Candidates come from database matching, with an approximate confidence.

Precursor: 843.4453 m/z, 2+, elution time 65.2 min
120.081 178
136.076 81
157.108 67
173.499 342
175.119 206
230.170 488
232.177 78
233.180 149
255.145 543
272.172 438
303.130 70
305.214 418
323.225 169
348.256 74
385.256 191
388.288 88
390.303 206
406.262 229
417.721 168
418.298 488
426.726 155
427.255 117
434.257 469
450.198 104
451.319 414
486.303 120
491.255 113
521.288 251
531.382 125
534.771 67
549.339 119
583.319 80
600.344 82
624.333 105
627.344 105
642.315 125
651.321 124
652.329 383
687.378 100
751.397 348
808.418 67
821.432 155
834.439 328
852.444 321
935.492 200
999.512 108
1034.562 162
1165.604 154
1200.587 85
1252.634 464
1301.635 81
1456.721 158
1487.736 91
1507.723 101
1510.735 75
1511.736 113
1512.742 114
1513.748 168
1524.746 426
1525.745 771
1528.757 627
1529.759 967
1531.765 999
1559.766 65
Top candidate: [+304.2071]-ESMVTFSNTLPR 99%
Modified residues: a TMTpro tag on the N-terminus
Monoisotopic mass: 1684.8779 Da
Precursor mass error: -1.1 ppm
Matched intensity: 42%
Protein: Phospholipid phosphatase-related protein type 4 (Plppr4, Q7TMB7)
Organism: Rattus norvegicus
Neutral mass: 1684.876 Da
Order taken from the database: none
Explained peaks: 255.145 (y2-NH3); 434.257 (b1); 1252.634 (y11); 272.172 (y2); 305.214 (cleaved tag); 652.329 (b3); 751.397 (b4); 834.439 (y7); 852.444 (b5); 521.288 (b2); 406.262 (a1); 175.119 (y1); 935.492 (y8); 385.256 (y3); 120.081 (immonium F); 1034.562 (y9); 1165.604 (y10); 486.303 (y4); 999.512 (b6); 624.333 (a3); 450.198 (internal TFSN); 687.378 (y6); 1200.587 (b8); 600.344 (y5); 1301.635 (b9); 583.319 (y5-NH3); 303.130 (internal SNT); 157.108 (y1-H2O)

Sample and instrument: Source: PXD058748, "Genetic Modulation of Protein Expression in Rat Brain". Sample species: Rattus norvegicus. Experimental condition: material: whole brain. Digestion was done with trypsin. How were the spectra acquired? On Orbitrap Fusion, using HCD.